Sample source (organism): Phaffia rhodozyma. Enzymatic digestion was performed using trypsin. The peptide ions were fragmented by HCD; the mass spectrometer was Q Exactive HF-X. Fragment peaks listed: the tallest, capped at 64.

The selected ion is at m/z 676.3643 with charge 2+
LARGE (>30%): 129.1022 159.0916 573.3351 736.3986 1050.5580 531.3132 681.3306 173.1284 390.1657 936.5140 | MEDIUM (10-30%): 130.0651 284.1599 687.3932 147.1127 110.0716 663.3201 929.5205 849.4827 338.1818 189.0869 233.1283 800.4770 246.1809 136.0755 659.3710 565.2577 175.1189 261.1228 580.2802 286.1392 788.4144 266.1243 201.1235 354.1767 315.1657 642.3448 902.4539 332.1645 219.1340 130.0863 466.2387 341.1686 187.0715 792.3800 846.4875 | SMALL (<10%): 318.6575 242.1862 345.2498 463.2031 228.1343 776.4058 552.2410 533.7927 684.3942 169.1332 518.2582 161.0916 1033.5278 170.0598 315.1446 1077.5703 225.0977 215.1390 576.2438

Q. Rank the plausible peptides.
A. TSINSLYPITSR
Confidence in the match: high, 99%

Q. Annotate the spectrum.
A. 136.0755: Y immonium | 161.0916: a2+ | 175.1189: y1+ | 189.0869: b2+ | 284.1599: b3-H2O+ | 315.1657: int(SIN) | 573.3351: y5+ | 736.3986: y6+ | 849.4827: y7+ | 936.5140: y8+ | 1033.5278: y9-NH3+ | 1050.5580: y9+

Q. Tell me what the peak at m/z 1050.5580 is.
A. m/z 1050.5580 represents y9+, namely the last 9 residues (NSLYPITSR), charge 1+.